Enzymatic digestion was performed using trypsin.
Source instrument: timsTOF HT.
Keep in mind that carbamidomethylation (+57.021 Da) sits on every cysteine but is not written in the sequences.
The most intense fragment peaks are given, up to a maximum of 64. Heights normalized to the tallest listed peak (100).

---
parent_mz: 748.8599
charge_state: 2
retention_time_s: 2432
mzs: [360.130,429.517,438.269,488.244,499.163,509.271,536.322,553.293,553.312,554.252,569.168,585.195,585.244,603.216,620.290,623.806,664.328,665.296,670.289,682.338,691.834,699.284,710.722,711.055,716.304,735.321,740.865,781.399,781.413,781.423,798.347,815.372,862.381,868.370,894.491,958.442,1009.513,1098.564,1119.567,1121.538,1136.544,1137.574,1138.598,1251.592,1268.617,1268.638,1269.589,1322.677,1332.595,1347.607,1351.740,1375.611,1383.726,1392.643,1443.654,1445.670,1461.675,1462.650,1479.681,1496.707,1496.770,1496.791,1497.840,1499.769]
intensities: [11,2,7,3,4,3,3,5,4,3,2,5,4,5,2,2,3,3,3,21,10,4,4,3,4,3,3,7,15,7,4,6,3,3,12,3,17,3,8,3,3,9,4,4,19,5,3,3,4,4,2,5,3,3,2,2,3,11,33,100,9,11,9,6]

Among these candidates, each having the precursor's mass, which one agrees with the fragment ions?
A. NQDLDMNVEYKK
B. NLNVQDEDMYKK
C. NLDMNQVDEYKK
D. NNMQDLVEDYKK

Pick D, NNMQDLVEDYKK.

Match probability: 0.99
Fragment matches:
mz,ion
360.130,b3
438.269,y3
553.293,y4
603.216,b5
664.328,y5-H2O
682.338,y5
691.834,y11^2+
699.284,b6-NH3
716.304,b6
781.413,y6
798.347,b7-NH3
815.372,b7
894.491,y7
1009.513,y8
1119.567,y9-H2O
1137.574,y9
1251.592,y10-NH3
1268.617,y10
1332.595,b11-H2O
1496.707,precursor